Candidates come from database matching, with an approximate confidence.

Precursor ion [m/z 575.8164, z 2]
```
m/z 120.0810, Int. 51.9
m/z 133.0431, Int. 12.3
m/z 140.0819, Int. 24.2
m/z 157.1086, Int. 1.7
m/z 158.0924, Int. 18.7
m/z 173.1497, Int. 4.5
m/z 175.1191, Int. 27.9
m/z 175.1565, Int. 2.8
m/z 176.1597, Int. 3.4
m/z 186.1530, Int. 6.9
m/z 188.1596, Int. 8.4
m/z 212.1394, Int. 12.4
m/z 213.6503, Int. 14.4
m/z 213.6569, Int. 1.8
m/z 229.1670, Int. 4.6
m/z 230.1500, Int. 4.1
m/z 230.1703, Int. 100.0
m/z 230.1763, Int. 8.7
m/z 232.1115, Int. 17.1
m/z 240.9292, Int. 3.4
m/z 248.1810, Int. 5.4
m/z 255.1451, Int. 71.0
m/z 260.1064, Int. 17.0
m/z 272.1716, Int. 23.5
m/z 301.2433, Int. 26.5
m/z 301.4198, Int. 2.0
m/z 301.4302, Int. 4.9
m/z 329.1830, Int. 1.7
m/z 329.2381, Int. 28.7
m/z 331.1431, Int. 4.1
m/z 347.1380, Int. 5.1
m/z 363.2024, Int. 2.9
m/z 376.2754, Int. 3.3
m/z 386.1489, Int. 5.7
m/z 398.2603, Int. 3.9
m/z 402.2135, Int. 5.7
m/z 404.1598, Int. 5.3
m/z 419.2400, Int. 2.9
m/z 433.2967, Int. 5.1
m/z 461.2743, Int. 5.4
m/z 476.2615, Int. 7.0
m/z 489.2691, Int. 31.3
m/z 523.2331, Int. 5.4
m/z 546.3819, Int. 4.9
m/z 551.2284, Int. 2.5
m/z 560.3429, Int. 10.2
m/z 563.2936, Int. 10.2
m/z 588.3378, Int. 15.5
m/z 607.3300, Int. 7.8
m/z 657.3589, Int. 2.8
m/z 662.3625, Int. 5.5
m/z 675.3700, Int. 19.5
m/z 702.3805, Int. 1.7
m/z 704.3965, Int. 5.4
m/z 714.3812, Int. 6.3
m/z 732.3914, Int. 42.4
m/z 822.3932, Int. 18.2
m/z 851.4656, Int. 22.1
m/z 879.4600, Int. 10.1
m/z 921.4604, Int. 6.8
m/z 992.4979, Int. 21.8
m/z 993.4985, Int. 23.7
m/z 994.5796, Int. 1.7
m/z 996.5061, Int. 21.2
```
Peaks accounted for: Imm-F 120.0810, Imm-C(cam) 133.0431, y1-H2O 157.1086, y1-NH3 158.0924, y1 175.1191, cleaved tag 230.1703, internal C(cam)V-CO 232.1115, y2-NH3 255.1451, internal C(cam)V 260.1064, y2 272.1716, a1 301.2433, b1 329.2381, internal C(cam)VS 347.1380, y3-NH3 402.2135, internal C(cam)VSG 404.1598, y3 419.2400, a2 461.2743, y4 476.2615, b2 489.2691, a3 560.3429, y5 563.2936, b3 588.3378, b4-H2O 657.3589, y6 662.3625, b4 675.3700, a5 704.3965, b5-H2O 714.3812, b5 732.3914, y7 822.3932, a6 851.4656, b6 879.4600
Top candidate: (tmt)-VC(cam)VSGFPR
Probability correct: 0.99
Share of listed intensity explained: 73%; Bonds covered: 7 of 7; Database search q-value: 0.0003; Protein: Hyccin 2 (Hycc2, Q8C729); Protein positions: 210-217; Species: Mus musculus

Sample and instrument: Taxon: Mus musculus. Conditions of this sample: run type: fraction series; material: hippocampus; time: 12 months of age; extract: RIPA-insoluble fraction (8 M urea, 2% SDS); tmt mix: wild type and N40K transgenic; fraction: 15. Protease used: trypsin. MS/MS on Q Exactive HF, fragmentation by HCD.